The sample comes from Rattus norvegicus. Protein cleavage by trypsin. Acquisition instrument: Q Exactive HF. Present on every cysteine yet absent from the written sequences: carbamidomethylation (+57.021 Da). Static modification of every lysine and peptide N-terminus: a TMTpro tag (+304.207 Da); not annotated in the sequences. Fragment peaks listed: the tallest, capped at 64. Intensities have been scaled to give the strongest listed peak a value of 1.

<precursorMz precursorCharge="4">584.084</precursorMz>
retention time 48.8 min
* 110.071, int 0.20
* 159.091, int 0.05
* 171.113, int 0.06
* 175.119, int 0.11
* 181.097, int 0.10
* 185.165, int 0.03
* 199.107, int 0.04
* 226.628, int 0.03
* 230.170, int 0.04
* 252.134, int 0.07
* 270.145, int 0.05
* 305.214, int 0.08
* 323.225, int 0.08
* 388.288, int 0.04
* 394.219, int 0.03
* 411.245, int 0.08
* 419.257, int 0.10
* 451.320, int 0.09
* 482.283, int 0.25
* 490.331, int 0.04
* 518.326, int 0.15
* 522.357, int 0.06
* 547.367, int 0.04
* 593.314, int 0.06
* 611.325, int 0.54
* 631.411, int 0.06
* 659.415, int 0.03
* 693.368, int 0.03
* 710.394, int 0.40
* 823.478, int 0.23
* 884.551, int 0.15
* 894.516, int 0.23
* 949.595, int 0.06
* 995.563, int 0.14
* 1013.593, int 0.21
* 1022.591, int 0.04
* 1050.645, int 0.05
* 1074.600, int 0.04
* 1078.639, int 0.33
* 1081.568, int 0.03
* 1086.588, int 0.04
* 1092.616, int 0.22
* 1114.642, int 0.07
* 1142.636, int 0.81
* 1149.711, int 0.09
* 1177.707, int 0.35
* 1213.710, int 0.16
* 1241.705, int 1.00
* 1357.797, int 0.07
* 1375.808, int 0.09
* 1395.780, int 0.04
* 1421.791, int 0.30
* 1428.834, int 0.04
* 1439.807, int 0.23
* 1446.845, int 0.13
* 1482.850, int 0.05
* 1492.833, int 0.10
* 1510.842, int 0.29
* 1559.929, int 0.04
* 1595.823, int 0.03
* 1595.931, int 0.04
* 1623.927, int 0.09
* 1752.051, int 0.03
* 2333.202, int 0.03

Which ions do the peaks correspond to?
175.119 y1
411.245 y3
482.283 y4
611.325 y5
710.394 y6
823.478 y7
894.516 y8
995.563 y9
1092.616 y10
884.551 b2
1013.593 b3
1142.636 b4
1241.705 b5
1439.807 b7
1510.842 b8
1623.927 b9
394.219 y3-NH3
593.314 y5-H2O
693.368 y6-NH3
1074.600 y10-H2O
949.595 b3-CH4SO
1078.639 b4-CH4SO
1177.707 b5-CH4SO
1375.808 b7-CH4SO
1421.791 b7-H2O
1446.845 b8-CH4SO
1492.833 b8-H2O
1559.929 b9-CH4SO
1114.642 a4
1213.710 a5
1482.850 a8
1595.931 a9
171.113 PT-CO internal
181.097 PT-H2O internal
199.107 PT internal
252.134 PTA-H2O internal
270.145 PTA internal
110.071 imm. H
305.214 cleaved tag

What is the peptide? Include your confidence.
M[Oxidation]KEEVPTALVEAHVR
Certainty: almost certain

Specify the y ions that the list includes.
y1, y3, y4, y5, y6, y7, y8, y9 and y10.